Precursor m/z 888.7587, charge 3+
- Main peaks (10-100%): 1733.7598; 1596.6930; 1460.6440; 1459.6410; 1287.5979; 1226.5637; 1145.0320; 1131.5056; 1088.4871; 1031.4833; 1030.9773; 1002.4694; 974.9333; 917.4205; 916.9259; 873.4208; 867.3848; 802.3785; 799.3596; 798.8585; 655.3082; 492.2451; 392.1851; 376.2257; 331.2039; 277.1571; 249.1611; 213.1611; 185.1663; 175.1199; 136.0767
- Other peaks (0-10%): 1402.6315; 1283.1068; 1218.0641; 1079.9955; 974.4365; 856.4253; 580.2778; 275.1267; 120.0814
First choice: VLYIDIDVHHGDGVEEAFYTTDR
Estimated confidence: 99%
PTMs: none
Formula: C119H174N30O40
Calculated mass: 2663.2504 Da
Intensity explained: 96%
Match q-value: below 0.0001
Measured neutral mass: 2663.254 Da
Fragment ions: immonium F 120.08, immonium Y 136.08, y1+ 175.12, a2+ 185.17, b2+ 213.16, internal LY-CO 249.16, internal HH 275.13, internal LY 277.16, b3+ 376.23, internal YID 392.19, y4+ 492.25, y5+ 655.31, y14++ 798.86, y14++ isotope 799.36, y6+ 802.38, y15++ 867.38, y7+ 873.42, y16++ 916.93, y16++ isotope 917.42, y17++ 974.44, y17++ isotope 974.93, y8+ 1002.47, y18++ 1030.98, y18++ isotope 1031.48, y19++ 1088.49, y9+ 1131.51, y20++ 1145.03, y21-NH3++ 1218.06, y21++ 1226.56, y22++ 1283.11, y11+ 1287.60, y12+ 1402.63, y13+ 1459.64, y13+ isotope 1460.64, y14+ 1596.69, y15+ 1733.76

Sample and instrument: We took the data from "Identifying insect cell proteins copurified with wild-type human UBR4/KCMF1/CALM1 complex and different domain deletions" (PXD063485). The sample was sourced from Trichoplusia ni. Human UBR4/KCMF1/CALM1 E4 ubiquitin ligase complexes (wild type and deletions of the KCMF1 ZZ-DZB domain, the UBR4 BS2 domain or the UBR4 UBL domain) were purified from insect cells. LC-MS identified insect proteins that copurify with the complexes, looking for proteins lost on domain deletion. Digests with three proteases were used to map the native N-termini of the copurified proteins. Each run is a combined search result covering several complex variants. Sample conditions: strain: High Five cells; material: purified recombinant human UBR4/KCMF1/CALM1 complex with copurified insect proteins; extract: HisTrap affinity and size-exclusion purification. Peptides were produced with trypsin as the protease. Run on Orbitrap Exploris 480, fragmented with HCD.